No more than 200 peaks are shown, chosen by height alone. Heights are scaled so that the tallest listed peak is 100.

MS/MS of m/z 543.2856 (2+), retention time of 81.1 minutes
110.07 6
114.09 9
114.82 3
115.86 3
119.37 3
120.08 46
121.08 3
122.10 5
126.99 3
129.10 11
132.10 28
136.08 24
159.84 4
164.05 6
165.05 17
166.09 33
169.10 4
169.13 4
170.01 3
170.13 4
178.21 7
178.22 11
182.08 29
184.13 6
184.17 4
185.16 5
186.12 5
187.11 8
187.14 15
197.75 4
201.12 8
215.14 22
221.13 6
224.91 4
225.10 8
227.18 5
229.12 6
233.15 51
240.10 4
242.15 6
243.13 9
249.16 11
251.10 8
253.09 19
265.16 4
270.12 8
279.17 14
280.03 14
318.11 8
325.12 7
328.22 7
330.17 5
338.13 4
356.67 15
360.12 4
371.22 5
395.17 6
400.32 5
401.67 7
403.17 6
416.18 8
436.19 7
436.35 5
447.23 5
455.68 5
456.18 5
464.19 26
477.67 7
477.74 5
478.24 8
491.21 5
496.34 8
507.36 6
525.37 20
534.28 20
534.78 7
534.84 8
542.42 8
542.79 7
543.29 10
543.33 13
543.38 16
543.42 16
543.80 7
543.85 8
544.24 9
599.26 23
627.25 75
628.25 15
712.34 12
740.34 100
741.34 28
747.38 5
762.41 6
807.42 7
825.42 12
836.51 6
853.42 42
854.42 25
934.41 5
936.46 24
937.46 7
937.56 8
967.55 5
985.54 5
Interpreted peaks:
y1 +L 132.10
y2 +T 233.15
b2 +(pyro)-QQ 240.10
b4 +SH 464.19
b5 +Y 627.25
b6 +I 740.34
b7 +L 853.42
b8^2+ +T 477.74
y1-18 114.09
y2-18 215.14
y3-18 328.22
y6-18^2+ 371.22
b8-18 936.46
a4 436.19
a5 599.26
a6 712.34
a7 825.42
p-18^2+ 534.28
int(SH) 225.10
int(IL) 227.18
imm. H 110.07
imm. Y 136.08
p-18^2+ M+1 534.78
b5 M+1 628.25
b6 M+1 741.34
b7 M+1 854.42
b8-18 M+1 937.46
Plausible peptides:
- (pyro)-QQSHYILTL, probability 99%
Mods: cyclisation to pyroglutamate on the N-terminus
Calculated mass: 1084.5553 Da
Error: +1.2 ppm
Share of listed intensity explained: 48%
Backbone bonds with an ion: 6 of 8
Taxon: Homo sapiens
Precursor neutral mass: 1084.557 Da
Order taken from the database: Q1-Q2, S3-H4

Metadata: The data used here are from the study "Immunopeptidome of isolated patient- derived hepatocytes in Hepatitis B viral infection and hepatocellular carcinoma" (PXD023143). The sample was prepared from Homo sapiens. Sample conditions: extract: HLA-I bound peptides (immunoprecipitation). Digestion: none; peptides measured without protease treatment. Instrument: Orbitrap Fusion Lumos, HCD.